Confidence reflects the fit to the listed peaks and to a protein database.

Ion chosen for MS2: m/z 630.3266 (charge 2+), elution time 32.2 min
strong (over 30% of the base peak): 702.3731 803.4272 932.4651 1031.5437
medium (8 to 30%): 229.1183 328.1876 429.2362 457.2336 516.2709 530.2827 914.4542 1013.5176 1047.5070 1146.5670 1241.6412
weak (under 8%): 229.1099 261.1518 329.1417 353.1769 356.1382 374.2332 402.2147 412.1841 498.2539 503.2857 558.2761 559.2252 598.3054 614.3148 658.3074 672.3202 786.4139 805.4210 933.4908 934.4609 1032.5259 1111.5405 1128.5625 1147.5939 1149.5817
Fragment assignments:
229.1183  b2
261.1518  y2
328.1876  b3
374.2332  y3
402.2147  y7²⁺
429.2362  a4
457.2336  b4
503.2857  y4
516.2709  y9²⁺
530.2827  a5
558.2761  b5
614.3148  y5-NH3
702.3731  y6
786.4139  y7-NH3
803.4272  y7
914.4542  y8-H2O
932.4651  y8
1013.5176  y9-H2O
1031.5437  y9
1128.5625  y10-H2O
1146.5670  y10
Candidates, best first:
1) IDVETAQEINK, high
Modified residues: none; Mass error: -1.5 ppm; Source protein: Bifunctional purine biosynthesis protein PurH (purH, A0A1M5GMY3); Location: 317-327; Observed mass: 1258.639 Da; Order not shown by the fragments: A6-Q7, N10-K11

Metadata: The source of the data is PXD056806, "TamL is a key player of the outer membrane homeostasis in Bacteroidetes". Origin (species): Flavobacterium johnsoniae. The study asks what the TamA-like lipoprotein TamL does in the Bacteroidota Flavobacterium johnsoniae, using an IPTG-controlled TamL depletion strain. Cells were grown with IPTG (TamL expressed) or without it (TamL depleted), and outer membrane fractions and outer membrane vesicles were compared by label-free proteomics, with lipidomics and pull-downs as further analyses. Cleavage enzyme: trypsin. Acquisition instrument: timsTOF Pro.